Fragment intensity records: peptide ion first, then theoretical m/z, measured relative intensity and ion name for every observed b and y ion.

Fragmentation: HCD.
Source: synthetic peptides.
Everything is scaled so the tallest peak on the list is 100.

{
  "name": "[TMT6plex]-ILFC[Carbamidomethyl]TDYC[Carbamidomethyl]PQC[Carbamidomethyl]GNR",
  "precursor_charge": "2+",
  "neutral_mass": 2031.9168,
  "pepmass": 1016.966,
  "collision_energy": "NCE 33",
  "mz_values": [175.119, 289.162, 343.254, 346.183, 456.338, 506.214, 603.407, 634.273, 731.325, 763.437, 864.485, 891.356, 979.512, 1054.419, 1142.575, 1169.446, 1270.494, 1302.606, 1430.525, 1527.717, 1577.593, 1690.677],
  "intensity_values": [18, 2, 100, 8, 70, 8, 31, 1, 26, 13, 6, 11, 45, 52, 9, 12, 10, 14, 12, 2, 13, 14],
  "ion": ["y1", "y2", "b1", "y3", "b2", "y4", "b3", "y5", "y6", "b4", "b5", "y7", "b6", "y8", "b7", "y9", "y10", "b8", "y11", "b10", "y12", "y13"]
}

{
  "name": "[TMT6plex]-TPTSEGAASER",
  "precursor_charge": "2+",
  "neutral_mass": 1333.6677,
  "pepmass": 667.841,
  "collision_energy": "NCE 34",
  "mz_values": [175.119, 304.162, 331.218, 391.194, 462.231, 502.736, 529.318, 533.268, 590.289, 616.350, 719.332, 745.393, 802.414, 806.364, 873.452, 907.412, 944.489, 1004.464, 1031.521, 1160.563],
  "intensity_values": [37, 2, 100, 2, 2, 8, 4, 1, 23, 4, 3, 12, 7, 7, 10, 4, 10, 81, 4, 12],
  "ion": ["y1", "y2", "b1", "y3", "y4", "y10^2", "b3", "y5", "y6", "b4", "y7", "b5", "b6", "y8", "b7", "y9", "b8", "y10", "b9", "b10"]
}

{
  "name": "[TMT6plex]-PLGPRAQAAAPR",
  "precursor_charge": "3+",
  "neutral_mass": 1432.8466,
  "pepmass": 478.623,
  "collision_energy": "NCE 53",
  "mz_values": [172.108, 175.119, 243.145, 272.172, 327.223, 343.209, 375.745, 411.263, 414.246, 440.307, 469.270, 475.293, 485.283, 497.328, 510.811, 554.323, 613.342, 684.379, 937.533],
  "intensity_values": [15, 100, 2, 40, 9, 15, 12, 5, 26, 59, 2, 22, 27, 89, 8, 2, 12, 20, 2],
  "ion": ["y3^2", "y1", "y5^2", "y2", "b1", "y3", "b5^2", "b6^2", "y4", "b2", "y9^2", "b7^2", "y5", "b3", "b8^2", "y11^2", "y6", "y7", "y9"]
}